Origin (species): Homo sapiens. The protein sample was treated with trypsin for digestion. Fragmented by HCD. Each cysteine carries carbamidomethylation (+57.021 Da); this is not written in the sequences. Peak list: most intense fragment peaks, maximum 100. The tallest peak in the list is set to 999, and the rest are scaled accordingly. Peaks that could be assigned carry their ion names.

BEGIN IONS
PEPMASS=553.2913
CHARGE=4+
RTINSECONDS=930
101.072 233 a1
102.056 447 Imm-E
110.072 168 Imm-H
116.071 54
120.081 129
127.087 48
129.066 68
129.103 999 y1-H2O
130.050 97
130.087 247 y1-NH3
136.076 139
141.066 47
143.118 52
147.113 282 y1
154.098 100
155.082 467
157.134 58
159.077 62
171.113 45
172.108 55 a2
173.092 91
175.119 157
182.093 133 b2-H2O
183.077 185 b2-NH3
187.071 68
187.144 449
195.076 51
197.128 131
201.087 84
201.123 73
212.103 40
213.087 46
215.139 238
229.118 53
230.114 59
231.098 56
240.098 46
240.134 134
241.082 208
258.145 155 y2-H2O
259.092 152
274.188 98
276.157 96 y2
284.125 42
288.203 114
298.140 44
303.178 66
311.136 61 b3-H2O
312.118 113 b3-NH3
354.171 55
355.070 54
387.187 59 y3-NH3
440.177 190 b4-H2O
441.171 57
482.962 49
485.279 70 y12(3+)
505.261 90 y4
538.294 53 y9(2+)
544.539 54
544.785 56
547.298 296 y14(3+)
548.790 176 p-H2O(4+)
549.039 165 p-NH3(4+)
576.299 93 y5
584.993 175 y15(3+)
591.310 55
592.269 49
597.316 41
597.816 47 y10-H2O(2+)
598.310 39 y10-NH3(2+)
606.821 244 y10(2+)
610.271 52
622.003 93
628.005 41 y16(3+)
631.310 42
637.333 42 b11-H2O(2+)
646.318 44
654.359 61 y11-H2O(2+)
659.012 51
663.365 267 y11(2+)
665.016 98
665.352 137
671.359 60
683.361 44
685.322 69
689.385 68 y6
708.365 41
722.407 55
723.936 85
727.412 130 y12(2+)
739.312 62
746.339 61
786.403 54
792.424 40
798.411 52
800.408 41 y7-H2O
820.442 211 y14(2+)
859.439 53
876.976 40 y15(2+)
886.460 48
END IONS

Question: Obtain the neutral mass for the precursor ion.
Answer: Multiplying (m/z − 1.00728) by 4 gives a neutral mass of 2209.136 Da.

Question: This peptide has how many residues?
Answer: Its length is 19 residues.

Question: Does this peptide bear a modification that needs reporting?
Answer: No reportable modification.

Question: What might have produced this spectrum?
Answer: QAEEIGEKLHRTELATQEK
Estimated confidence: 99%

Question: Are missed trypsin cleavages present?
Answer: After K8 and R11; 2 in total.

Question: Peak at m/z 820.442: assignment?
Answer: m/z 820.442 is y14(2+): the last 14 residues (GEKLHRTELATQEK), charge 2+.